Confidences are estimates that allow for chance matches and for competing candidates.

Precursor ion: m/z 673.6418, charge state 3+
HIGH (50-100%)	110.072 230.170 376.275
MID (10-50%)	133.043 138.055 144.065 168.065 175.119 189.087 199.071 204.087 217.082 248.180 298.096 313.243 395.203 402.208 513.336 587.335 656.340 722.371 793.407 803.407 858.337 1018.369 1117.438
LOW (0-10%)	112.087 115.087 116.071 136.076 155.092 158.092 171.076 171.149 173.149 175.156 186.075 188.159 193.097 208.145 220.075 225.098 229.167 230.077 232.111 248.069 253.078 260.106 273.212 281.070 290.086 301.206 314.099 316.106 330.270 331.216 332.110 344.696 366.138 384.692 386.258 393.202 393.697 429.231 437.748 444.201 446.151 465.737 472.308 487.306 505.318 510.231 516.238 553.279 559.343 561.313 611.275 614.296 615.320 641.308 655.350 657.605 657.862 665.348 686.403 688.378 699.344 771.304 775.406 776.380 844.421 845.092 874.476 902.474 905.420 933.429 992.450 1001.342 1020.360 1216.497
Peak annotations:
y1 +R 175.119
y3 +GY 395.203
y4 +D 510.231
y5 +T 611.275
y6 +C(+57.02) 771.304
y7 +S 858.337
y8 +C(+57.02) 1018.369
y9 +V 1117.438
y10 +V 1216.497
b2 +DT 217.082
b3 +D 332.110
b4 +N 446.151
b5 +K(+229.16) 803.407
b5++ 402.208
b6 +V 902.474
y1-NH3 158.092
y8-NH3 1001.342
b2-H2O 199.071
b3-H2O 314.099
b5-H2O++ 393.202
b5-NH3++ 393.697
a2 189.087
a6 874.476
DNK(+229.16) internal 587.335
DNK(+229.16)V internal 686.403
TDNK(+229.16) internal 688.378
imm R-NH3 112.087
imm C(cam) 133.043
imm Y 136.076
intact tag 230.170
Best candidate: DTDNK(+229.16)VVC(+57.02)SC(+57.02)TDGYR
Chance of being right: 99%
Modifications: a TMT 6/10/11-plex tag on K5, carbamidomethylation on C8 and carbamidomethylation on C10; Elemental formula: C78[13C]4H132N23[15N]O31S2; Calculated mass: 2017.9036 Da; Precursor error: -0.0 ppm; Matched intensity: 43%; Backbone bonds with an ion: 12 of 14; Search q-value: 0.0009; Order not shown by the fragments: D1-T2, G13-Y14

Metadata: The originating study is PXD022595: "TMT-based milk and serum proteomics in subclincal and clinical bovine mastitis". Sampled organism(s): Bos taurus. The sample: material: serum. The proteins underwent trypsin digestion. Mass spectrometer: Q Exactive.